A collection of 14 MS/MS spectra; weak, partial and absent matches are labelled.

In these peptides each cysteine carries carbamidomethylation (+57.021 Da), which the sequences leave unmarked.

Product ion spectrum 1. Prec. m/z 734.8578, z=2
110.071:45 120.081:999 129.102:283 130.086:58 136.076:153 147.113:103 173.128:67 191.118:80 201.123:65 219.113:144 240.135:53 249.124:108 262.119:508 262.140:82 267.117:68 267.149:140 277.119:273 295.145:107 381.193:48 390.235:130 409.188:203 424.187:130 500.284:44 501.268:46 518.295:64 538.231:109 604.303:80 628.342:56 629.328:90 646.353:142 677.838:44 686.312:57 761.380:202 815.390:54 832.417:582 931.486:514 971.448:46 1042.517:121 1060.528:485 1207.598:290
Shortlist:
1. (ac)-AFFEVADQQKDK at M+1	90%
PTMs: acetylation on the N-terminus | Molecular formula: C66H98N16O22 | Calculated monoisotopic mass: 1466.7042 Da | Cleavages seen: 11 of 11 | Observed mass: 1467.701 Da (M+1 peak)
Peaks accounted for: imm. F = 120.081; y1-H2O = 129.102; y1-NH3 = 130.086; y1 = 147.113; internal FE-CO = 249.124; y2 = 262.140; internal FF-CO = 267.149; internal FE = 277.119; internal FF = 295.145; y6++ = 381.193; y3 = 390.235; internal FFE = 424.187; y4-H2O = 500.284; y4-NH3 = 501.268; y4 = 518.295; y10++ = 604.303; y5-H2O = 628.342; y5-NH3 = 629.328; y5 = 646.353; y11++ = 677.838; y6 = 761.380; y7-NH3 = 815.390; y7 = 832.417; y8 = 931.486; y9-H2O = 1042.517; y9 = 1060.528; y10 = 1207.598

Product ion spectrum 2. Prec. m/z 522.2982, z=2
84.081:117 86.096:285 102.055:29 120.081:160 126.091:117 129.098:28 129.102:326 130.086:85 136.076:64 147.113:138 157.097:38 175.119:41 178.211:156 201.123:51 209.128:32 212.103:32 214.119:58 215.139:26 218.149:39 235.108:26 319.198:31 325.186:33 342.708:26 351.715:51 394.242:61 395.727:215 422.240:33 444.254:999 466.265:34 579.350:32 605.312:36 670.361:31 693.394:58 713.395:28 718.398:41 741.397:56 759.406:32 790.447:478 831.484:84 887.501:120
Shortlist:
1. (ac)-IPPNIFTAK at M+1	90%
PTMs: acetylation on the N-terminus | Molecular formula: C50H79N11O13 | Calculated monoisotopic mass: 1041.5859 Da | Cleavages seen: 8 of 8 | Observed mass: 1042.582 Da (M+1 peak)
Peaks accounted for: imm. K-NH3 = 84.081; imm. L/I = 86.096; imm. F = 120.081; y1-H2O = 129.102; y1-NH3 = 130.086; y1 = 147.113; y2-NH3 = 201.123; internal PN = 212.103; y2 = 218.149; y3 = 319.198; internal PNI = 325.186; y7++ = 395.727; internal PPNI = 422.240; y8++ = 444.254; y4 = 466.265; y5 = 579.350; internal PPNIFT = 670.361; y6 = 693.394; y7 = 790.447; y8 = 887.501

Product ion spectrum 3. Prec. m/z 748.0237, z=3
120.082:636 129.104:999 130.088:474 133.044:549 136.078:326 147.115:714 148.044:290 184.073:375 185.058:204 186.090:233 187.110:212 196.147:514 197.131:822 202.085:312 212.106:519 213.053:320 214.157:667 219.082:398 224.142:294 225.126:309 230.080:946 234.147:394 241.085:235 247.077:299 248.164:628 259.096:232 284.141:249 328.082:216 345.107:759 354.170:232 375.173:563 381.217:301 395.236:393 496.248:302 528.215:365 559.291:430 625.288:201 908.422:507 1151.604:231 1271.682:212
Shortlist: unassigned
Observed mass: 2241.049 Da

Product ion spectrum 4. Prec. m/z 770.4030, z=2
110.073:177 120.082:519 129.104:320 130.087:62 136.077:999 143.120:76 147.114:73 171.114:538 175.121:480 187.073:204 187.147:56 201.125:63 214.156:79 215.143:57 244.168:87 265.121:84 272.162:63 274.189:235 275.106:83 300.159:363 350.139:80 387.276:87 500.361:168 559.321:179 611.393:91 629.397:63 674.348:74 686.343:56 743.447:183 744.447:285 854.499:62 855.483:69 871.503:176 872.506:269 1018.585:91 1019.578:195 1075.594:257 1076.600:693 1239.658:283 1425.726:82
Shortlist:
1. (ac)-GSISGATS(ph)KEIIVR	45%
2. (ac)-GSISGAT(ph)SKEIIVR	45%
3. (ac)-GSIS(ph)GATSKEIIVR	5%
Too few site-determining ions to place the modification firmly.
Observed mass: 1538.791 Da
Peaks accounted for, assuming the first: y1 = 175.121; b2 = 187.073; a3 = 272.162; y2 = 274.189; b3 = 300.159; y3 = 387.276; y4 = 500.361; y5-H2O = 611.393

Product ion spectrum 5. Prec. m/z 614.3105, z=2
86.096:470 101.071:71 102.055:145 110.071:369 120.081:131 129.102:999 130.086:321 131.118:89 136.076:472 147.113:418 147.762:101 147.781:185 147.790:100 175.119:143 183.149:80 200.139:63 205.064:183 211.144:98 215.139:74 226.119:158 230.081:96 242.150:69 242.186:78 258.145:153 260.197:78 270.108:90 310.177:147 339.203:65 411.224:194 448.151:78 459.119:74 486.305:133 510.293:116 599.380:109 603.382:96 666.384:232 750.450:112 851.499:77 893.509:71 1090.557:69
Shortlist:
1. M(ox)GENIGVVTYK at M+1	99%
PTMs: oxidation on M1 | Molecular formula: C53H87N13O18S | Calculated monoisotopic mass: 1225.6013 Da | Cleavages seen: 8 of 10 | Observed mass: 1226.606 Da (M+1 peak)
Peaks accounted for: imm. L/I = 86.096; imm. E = 102.055; y1-H2O = 129.102; y1-NH3 = 130.086; imm. Y = 136.076; y1 = 147.113; b2 = 205.064; b3-CH4SO = 270.108; y2 = 310.177; y3 = 411.224; b4 = 448.151; y4 = 510.293; y6 = 666.384; y8 = 893.509

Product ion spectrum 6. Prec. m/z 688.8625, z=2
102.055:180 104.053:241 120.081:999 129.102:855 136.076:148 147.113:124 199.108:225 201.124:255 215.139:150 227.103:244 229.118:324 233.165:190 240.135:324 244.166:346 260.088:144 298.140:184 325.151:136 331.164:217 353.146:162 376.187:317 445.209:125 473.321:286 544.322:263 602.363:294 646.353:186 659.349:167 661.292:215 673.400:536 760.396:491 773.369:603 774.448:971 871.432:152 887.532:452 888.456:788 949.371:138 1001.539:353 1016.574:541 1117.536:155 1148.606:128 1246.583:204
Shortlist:
1. N(deam)LFIQTDAAINR	99%
PTMs: deamidation on N1 | Molecular formula: C60H97N17O20 | Calculated monoisotopic mass: 1375.7096 Da | Precursor mass error: +0.6 ppm | Cleavages seen: 6 of 11 | Observed mass: 1375.710 Da
Peaks accounted for: imm. F = 120.081; a2 = 201.124; b2 = 229.118; b3 = 376.187; y5 = 544.322; y6 = 659.349; y7 = 760.396; y8-NH3 = 871.432; y8 = 888.456; y9 = 1001.539; y10 = 1148.606

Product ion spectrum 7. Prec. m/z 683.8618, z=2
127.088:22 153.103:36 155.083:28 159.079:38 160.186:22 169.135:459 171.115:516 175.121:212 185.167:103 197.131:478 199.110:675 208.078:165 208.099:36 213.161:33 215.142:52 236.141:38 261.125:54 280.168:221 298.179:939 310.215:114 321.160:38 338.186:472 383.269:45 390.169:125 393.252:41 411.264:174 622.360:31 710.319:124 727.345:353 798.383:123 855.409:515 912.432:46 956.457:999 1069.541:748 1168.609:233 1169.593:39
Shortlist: unidentified
Observed mass: 1365.709 Da

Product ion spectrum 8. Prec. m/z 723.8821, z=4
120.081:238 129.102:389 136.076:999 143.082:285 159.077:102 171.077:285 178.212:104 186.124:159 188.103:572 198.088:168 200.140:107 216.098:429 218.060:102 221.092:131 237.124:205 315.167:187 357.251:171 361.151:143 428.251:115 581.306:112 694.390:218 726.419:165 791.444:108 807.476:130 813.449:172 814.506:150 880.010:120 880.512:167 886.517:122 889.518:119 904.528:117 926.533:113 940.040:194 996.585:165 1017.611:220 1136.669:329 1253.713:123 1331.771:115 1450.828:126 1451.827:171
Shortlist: unassigned
Observed mass: 2891.499 Da

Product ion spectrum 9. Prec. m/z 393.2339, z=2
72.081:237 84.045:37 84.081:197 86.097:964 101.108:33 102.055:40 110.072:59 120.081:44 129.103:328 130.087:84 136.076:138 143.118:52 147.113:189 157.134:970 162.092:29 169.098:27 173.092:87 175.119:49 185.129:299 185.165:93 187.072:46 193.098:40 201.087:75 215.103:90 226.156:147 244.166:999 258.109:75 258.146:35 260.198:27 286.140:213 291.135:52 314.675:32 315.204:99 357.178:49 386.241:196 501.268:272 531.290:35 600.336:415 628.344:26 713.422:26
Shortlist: no confident match
Observed mass: 784.453 Da

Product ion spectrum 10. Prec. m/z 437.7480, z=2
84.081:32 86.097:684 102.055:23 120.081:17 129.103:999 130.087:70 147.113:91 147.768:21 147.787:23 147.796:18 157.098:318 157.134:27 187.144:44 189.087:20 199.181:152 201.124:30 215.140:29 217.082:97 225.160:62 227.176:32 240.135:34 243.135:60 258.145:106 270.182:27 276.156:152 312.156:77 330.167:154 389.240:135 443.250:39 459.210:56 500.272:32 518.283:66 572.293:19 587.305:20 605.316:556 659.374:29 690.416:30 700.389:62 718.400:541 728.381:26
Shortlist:
1. (ac)-ILSELEK at M+1	90%
PTMs: acetylation on the N-terminus | Molecular formula: C39H68N8O14 | Calculated monoisotopic mass: 872.4855 Da | Cleavages seen: 6 of 6 | Observed mass: 873.481 Da (M+1 peak)
Peaks accounted for: imm. K-NH3 = 84.081; imm. L/I = 86.097; imm. E = 102.055; y1-H2O = 129.103; y1-NH3 = 130.087; y1 = 147.113; internal SE-CO = 189.087; internal LS = 201.124; internal EL-CO = 215.140; internal SE = 217.082; internal EL = 243.135; y2-H2O = 258.145; y2 = 276.156; internal LSE-H2O = 312.156; internal LSE = 330.167; y3 = 389.240; internal LSEL = 443.250; internal SELE = 459.210; y4-H2O = 500.272; y4 = 518.283; y5-H2O = 587.305; y5 = 605.316; y6-H2O = 700.389; y6 = 718.400

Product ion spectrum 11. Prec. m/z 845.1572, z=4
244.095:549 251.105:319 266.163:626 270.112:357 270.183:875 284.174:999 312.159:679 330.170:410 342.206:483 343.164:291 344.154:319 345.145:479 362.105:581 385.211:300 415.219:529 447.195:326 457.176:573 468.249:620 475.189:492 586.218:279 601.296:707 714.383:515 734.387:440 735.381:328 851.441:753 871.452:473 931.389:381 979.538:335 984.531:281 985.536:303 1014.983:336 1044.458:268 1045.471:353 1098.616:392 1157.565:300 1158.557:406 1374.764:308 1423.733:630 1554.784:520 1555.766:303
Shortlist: no reliable match
Observed mass: 3376.600 Da

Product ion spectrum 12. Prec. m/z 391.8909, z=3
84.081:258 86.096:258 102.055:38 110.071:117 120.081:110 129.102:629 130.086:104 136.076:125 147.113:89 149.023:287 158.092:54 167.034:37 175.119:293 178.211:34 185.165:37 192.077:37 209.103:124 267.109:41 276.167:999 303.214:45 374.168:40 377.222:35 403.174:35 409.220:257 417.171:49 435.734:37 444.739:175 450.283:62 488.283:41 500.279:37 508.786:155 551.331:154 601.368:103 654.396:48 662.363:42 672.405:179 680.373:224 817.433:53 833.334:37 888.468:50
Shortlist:
1. (ac)-LKAHETFKR at M+2	90%
PTMs: acetylation on the N-terminus | Molecular formula: C53H86N16O14 | Calculated monoisotopic mass: 1170.6509 Da | Cleavages seen: 8 of 8 | Observed mass: 1172.651 Da (M+2 peak)
Peaks accounted for: imm. K-NH3 = 84.081; imm. L/I = 86.096; imm. E = 102.055; imm. H = 110.071; imm. F = 120.081; y1-NH3 = 158.092; y1 = 175.119; internal AH = 209.103; internal HE = 267.109; y4++ = 276.167; y2 = 303.214; internal TFK = 377.222; y6++ = 409.220; y7-H2O++ = 435.734; y7++ = 444.739; y3 = 450.283; y8++ = 508.786; y4 = 551.331; y5-H2O = 662.363; y5 = 680.373; y6 = 817.433; y7 = 888.468

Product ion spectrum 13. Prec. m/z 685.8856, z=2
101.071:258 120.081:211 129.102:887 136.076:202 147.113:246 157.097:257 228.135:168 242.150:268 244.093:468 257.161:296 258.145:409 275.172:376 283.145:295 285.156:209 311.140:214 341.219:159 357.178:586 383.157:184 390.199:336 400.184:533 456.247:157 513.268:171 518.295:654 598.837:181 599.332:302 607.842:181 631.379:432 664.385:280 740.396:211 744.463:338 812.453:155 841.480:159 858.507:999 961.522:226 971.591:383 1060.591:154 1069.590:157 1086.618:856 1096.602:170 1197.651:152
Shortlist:
1. (ac)-LQ(deam)DINLIKDQK	85%
PTMs: acetylation on the N-terminus and deamidation on Q2 | Molecular formula: C60H103N15O21 | Calculated monoisotopic mass: 1369.7453 Da | Precursor mass error: +8.3 ppm | Cleavages seen: 9 of 10 | Observed mass: 1369.757 Da
Peaks accounted for: imm. Q = 101.071; y1-H2O = 129.102; y1 = 147.113; internal IN = 228.135; internal DQ = 244.093; y2-H2O = 257.161; y2-NH3 = 258.145; y2 = 275.172; internal INL = 341.219; y3 = 390.199; internal DINL = 456.247; y4 = 518.295; y10-H2O++ = 599.332; y5 = 631.379; y6 = 744.463; y7-NH3 = 841.480; y7 = 858.507; y8 = 971.591; y9-NH3 = 1069.590; y9 = 1086.618; b9 = 1096.602; y10-H2O = 1197.651

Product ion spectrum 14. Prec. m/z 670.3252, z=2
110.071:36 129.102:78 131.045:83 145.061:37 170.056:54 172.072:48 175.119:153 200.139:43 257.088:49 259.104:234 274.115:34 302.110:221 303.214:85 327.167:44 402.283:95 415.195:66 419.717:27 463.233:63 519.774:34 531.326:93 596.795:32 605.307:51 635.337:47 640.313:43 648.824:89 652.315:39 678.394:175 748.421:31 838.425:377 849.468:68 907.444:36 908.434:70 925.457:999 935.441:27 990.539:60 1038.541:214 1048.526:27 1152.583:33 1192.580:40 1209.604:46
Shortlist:
1. (ac)-SGNLSCFEVKR at M+1	85%
PTMs: acetylation on the N-terminus | Molecular formula: C56H91N17O19S | Calculated monoisotopic mass: 1337.6398 Da | Cleavages seen: 10 of 10 | Observed mass: 1338.636 Da (M+1 peak)
Peaks accounted for: internal GN = 172.072; y1 = 175.119; y2 = 303.214; y3 = 402.283; y6++ = 419.717; y7++ = 463.233; y8++ = 519.774; y4 = 531.326; y10-NH3++ = 596.795; y10++ = 605.307; y5 = 678.394; y6 = 838.425; y7-H2O = 907.444; y7-NH3 = 908.434; y7 = 925.457; y8 = 1038.541; y9 = 1152.583; y10-NH3 = 1192.580; y10 = 1209.604

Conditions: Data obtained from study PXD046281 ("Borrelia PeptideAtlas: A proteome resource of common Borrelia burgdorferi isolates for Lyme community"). Material from Borreliella burgdorferi was analysed.